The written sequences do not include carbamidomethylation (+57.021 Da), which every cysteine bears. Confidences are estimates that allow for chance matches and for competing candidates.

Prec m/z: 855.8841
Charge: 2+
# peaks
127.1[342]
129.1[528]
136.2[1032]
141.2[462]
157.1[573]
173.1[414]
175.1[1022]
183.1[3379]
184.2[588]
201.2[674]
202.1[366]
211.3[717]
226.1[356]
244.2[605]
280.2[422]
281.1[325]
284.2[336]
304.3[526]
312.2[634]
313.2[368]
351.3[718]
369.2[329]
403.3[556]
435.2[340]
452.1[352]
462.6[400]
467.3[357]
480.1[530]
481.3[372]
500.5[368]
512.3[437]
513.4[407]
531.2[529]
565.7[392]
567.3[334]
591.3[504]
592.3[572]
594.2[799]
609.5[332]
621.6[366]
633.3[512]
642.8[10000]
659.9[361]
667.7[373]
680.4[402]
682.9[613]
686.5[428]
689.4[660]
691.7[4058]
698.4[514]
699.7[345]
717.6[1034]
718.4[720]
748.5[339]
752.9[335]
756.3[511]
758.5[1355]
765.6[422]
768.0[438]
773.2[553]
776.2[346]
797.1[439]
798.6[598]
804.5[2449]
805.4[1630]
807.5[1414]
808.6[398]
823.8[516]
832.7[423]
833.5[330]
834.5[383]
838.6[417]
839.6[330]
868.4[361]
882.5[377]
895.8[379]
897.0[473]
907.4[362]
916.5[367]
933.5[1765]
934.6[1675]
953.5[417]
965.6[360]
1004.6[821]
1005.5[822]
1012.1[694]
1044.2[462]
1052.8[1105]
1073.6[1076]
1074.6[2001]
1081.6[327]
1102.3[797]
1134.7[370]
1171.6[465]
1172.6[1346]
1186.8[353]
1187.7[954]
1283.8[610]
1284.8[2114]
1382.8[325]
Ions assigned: 642.8 is y11++ or y12-H3PO4++, 691.7 is y12++, 183.1 is b2-H2O+, 804.5 is y7+, 1284.8 is y11+, 933.5 is y8+, 805.4 is y7+ iso1, 1073.6 is y10-H3PO4+, 717.6 is y6+, 175.1 is y1+, 1004.6 is y9+, 201.2 is b2+, 689.4 is b6-H2O+, 312.2 is b3-H2O+, 1283.8 is y12-H3PO4+, 403.3 is y3+, 304.3 is y2+, 1171.6 is y10+, 512.3 is a5+, 953.5 is b10-H3PO4+, 680.4 is b7-H3PO4+, 916.5 is y8-NH3+, 907.4 is b8+, 1186.8 is y11-H3PO4+, 609.5 is b6-H3PO4+
First choice: VTEPIS(ph)AESGEQVER (confidence 99%)
Modifications: phosphorylation on S6
Molecular formula: C67H112N19O31P
Matched intensity: 47%
Backbone bonds with an ion: 11 of 14
Protein match: Apolipoprotein L1 (APOL1, O14791)
Position in protein: 306-320
Organism: Homo sapiens
Stretches of unproven order: V1-T2, G10-Q12

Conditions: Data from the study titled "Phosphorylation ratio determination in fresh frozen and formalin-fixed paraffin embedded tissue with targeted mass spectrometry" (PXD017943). The sample analysed here came from Homo sapiens. Sample details: material: fresh frozen brain tissue; clinical group: glioblastoma multiforme. The measurements were made on Orbitrap Fusion Lumos. Expect fragment mass errors of up to 0.5 m/z.